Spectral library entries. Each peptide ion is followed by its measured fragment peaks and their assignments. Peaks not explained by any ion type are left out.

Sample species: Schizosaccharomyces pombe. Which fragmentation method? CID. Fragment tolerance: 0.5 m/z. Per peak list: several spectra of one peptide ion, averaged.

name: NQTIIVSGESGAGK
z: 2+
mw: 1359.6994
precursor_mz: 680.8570
mass_to_charge: [243.10, 326.20, 332.30, 344.20, 419.30, 439.20, 548.40, 570.30, 587.30, 605.30, 606.20, 651.40, 652.30, 653.40, 671.80, 692.40, 738.40, 756.50, 791.40, 792.50, 904.50, 905.50, 942.60, 943.50, 1017.70, 1029.50, 1100.60, 1118.60, 1119.60, 1157.60]
h: [129, 265, 61, 58, 75, 291, 94, 122, 77, 440, 75, 71, 106, 55, 929, 230, 75, 152, 378, 109, 1000, 177, 62, 45, 250, 78, 81, 313, 74, 75]
ion: ["b2+", "b3-H2O+", "y4+", "b3+", "y5+", "b4-H2O+", "y6+", "b5+", "y7-H2O+", "y7+", "y7+ isotope", "b6-H2O+", "b6-NH3+", "b6-NH3+ isotope", "parent-H2O++", "y8+", "b7-H2O+", "b7+", "y9+", "y9+ isotope", "y10+", "y10+ isotope", "b9+", "b9+ isotope", "y11+", "b10+", "y12-H2O+", "y12+", "y12+ isotope", "b12+"]
Estimated probability: 99%

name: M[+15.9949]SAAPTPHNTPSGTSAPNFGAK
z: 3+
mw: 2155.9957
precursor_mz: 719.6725
mass_to_charge: [235.10, 306.10, 359.20, 377.30, 633.30, 634.40, 791.70, 882.20, 891.20, 917.60, 926.70, 949.50, 962.20, 1024.40, 1133.50, 1134.50]
h: [53, 75, 51, 100, 124, 44, 118, 443, 1000, 102, 543, 24, 198, 35, 76, 38]
ion: ["b2+", "b3+", "b4-H2O+", "b4+", "y6+", "y6+ isotope", "y16++", "y18-H2O++", "y18++", "y19-H2O++", "y19++", "y10+", "y20++", "b10+", "y12+", "y12+ isotope"]
Estimated probability: 99%

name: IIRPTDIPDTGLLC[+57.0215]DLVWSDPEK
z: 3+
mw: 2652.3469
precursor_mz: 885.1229
mass_to_charge: [373.10, 488.30, 489.30, 575.10, 646.80, 681.20, 703.60, 761.30, 762.30, 809.30, 860.20, 938.20, 947.20, 973.50, 1039.90, 1074.40, 1083.70, 1088.40, 1141.00, 1179.70, 1248.50, 1249.60, 1254.20, 1270.70, 1361.60]
h: [124, 271, 29, 138, 45, 53, 84, 443, 121, 75, 43, 81, 597, 56, 283, 130, 1000, 70, 349, 29, 125, 67, 90, 25, 50]
ion: ["y3+", "y4+", "y4+ isotope", "y5+", "b12++", "y11++", "b13++", "y6+", "y6+ isotope", "b7+", "y7+", "b17-H2O++", "b17++", "y8+", "b18++", "b19-H2O++", "b19++", "y9+", "b20++", "b11+", "y10+", "y10+ isotope", "b22++", "y22++", "y11+"]
Estimated probability: 99%

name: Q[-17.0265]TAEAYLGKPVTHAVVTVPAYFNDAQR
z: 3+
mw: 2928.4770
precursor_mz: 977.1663
mass_to_charge: [484.00, 647.00, 726.00, 750.40, 760.30, 761.20, 775.30, 817.20, 825.00, 866.70, 875.70, 913.30, 916.30, 924.80, 1081.40, 1082.50, 1085.50, 1180.60, 1181.40, 1281.50, 1282.50, 1380.50, 1381.70]
h: [98, 178, 83, 25, 134, 57, 109, 55, 198, 441, 104, 51, 482, 245, 1000, 437, 38, 67, 32, 111, 50, 60, 34]
ion: ["b5+", "b6+", "b14++", "y6+", "b7+", "b7+ isotope", "b15++", "b8+", "b16++", "b17-H2O++ or b17-NH3++", "b17++", "y7+", "b18-H2O++ or b18-NH3++", "b18++", "y9+", "y9+ isotope", "y20++", "y10+", "y10+ isotope", "y11+", "y11+ isotope", "y12+", "y12+ isotope"]
Estimated probability: 99%

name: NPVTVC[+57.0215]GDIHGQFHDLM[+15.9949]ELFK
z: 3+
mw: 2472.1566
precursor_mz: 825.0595
mass_to_charge: [394.20, 493.30, 755.10, 787.40, 796.40, 807.40, 873.70, 902.30, 981.90, 1031.80, 1048.50, 1082.20, 1131.70]
h: [59, 44, 158, 140, 71, 223, 65, 214, 314, 327, 59, 1000, 119]
ion: ["b4-H2O+", "b5-H2O+", "y19+++", "y20+++", "y6+", "y13-NH3++ or y13-H2O++", "y14++", "y15++", "y16++", "y17++", "y8+", "y18++", "y19++"]
Estimated probability: 99%